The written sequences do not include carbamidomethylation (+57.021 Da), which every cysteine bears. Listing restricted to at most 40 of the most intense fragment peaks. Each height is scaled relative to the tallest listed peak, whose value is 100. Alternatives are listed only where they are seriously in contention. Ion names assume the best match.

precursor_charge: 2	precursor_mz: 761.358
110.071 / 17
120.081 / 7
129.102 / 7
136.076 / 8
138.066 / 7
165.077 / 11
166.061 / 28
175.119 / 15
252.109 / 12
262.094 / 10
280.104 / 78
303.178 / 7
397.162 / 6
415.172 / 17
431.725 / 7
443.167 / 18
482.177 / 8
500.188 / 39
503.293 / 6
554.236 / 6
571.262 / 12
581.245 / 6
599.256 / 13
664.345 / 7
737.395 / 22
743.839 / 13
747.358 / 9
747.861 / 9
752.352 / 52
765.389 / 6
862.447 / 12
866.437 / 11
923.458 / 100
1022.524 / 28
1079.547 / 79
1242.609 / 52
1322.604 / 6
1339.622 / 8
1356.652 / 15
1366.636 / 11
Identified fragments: y(1) +R = 175.119, y(2) +Q = 303.178, y(4) +TV = 503.293, y(6) +SF = 737.395, y(7) +E = 866.437, y(8) +G = 923.458, y(9) +V = 1022.524, y(10) +G = 1079.547, y(11) +Y = 1242.609, y(12) +N = 1356.652, b(1) +[Formyl]-H = 166.061, b(2) +N = 280.104, b(3) +Y = 443.167, b(4) +G = 500.188, b(5) +V = 599.256, y(12)-NH3 = 1339.622, b(2)-H2O = 262.094, b(4)-H2O = 482.177, b(5)-H2O = 581.245, a(1) = 138.066, a(2) = 252.109, a(3) = 415.172, a(5) = 571.262, precursor-H2O++ = 752.352, imm H = 110.071, imm F = 120.081, imm Y = 136.076
Ranking:
#1 [Formyl]-HNYGVGESFTVQR - 90%
Molecular formula: C66H96N20O22
Share of listed intensity explained: 86%
Bond coverage: 10 of 12

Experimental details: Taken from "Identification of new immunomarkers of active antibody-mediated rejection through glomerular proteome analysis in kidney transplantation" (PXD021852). The sample material stems from Homo sapiens. Experimental condition: material: laser-microdissected glomeruli from FFPE kidney allograft biopsy. Protein cleavage by trypsin. For these measurements the instrument was Orbitrap Fusion Lumos.